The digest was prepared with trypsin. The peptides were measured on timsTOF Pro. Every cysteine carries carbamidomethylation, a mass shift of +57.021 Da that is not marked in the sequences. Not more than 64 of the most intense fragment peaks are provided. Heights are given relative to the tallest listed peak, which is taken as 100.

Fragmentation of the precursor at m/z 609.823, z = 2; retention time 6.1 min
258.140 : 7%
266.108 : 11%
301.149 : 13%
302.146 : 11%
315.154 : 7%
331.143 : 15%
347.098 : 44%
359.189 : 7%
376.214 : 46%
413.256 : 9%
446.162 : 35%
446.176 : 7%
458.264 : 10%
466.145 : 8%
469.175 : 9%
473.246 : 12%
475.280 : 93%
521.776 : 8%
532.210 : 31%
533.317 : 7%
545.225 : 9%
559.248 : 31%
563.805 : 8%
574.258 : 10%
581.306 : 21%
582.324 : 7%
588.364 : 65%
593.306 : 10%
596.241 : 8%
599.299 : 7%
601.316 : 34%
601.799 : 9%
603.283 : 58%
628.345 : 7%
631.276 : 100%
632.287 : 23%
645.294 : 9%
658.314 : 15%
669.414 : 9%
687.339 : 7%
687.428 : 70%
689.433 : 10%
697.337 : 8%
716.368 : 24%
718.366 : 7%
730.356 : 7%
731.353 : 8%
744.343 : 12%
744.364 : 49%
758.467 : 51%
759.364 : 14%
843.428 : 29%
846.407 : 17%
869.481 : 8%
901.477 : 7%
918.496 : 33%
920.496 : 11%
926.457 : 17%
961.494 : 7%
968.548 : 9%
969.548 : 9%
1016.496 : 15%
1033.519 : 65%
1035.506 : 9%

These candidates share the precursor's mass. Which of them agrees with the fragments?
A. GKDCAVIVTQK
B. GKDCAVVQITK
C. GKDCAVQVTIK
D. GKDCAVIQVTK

A - GKDCAVIVTQK.

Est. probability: 99%
Ion assignments: 258.140 -> y2-NH3; 301.149 -> b3; 347.098 -> DCA internal; 359.189 -> y3-NH3; 376.214 -> y3; 446.162 -> DCAV internal; 475.280 -> y4; 532.210 -> b5; 581.306 -> y10 2+; 588.364 -> y5; 601.316 -> p-NH3 2+; 603.283 -> a6; 631.276 -> b6; 669.414 -> y6-H2O; 687.428 -> y6; 716.368 -> a7; 744.364 -> b7; 758.467 -> y7; 843.428 -> b8; 901.477 -> y8-NH3; 918.496 -> y8; 926.457 -> b9-H2O; 1016.496 -> y9-NH3; 1033.519 -> y9